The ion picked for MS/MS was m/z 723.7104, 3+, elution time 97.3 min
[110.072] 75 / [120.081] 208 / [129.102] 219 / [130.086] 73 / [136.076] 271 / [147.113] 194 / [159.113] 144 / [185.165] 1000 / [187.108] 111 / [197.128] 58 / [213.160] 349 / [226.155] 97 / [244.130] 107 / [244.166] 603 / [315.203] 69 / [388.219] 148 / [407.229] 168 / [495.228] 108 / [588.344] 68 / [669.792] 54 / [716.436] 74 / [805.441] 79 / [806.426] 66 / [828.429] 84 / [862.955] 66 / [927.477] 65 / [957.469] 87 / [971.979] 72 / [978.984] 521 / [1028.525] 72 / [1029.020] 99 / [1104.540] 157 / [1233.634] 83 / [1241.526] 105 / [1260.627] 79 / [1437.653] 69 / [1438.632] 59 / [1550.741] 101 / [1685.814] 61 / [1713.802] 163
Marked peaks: {"147.113": "y1", "244.166": "y2", "407.229": "y3", "716.436": "y6", "805.441": "y13^2", "862.955": "y14^2", "927.477": "y15^2", "978.984": "y16^2", "1028.525": "y17^2", "213.160": "b2", "1550.741": "b13", "129.102": "y1-18", "130.086": "y1-17", "226.155": "y2-18", "185.165": "a2", "197.128": "int(PV)", "120.081": "imm. F", "136.076": "imm. Y", "1029.020": "y17^2 isotope"}
Proposed peptide: LVCEDVNVDRFYPVLYPK (near certain, 99%)
Mods: none; Elemental formula: C101H153N23O28S; Calculated mass: 2168.0976 Da; Share of listed intensity explained: 69%; Bond coverage: 10 of 17; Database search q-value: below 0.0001; Protein: Rap1 GTPase-activating protein 1 (Rap1gap, A2ALS5); Measured neutral mass: 2168.109 Da

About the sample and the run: The sample material stems from Mus musculus. The sample: strain: C57BL/10J; extract: SDS lysate, MED FASP LysC and trypsin digest. Protease for the digest: trypsin. How were the spectra acquired? On Q Exactive HF, using HCD.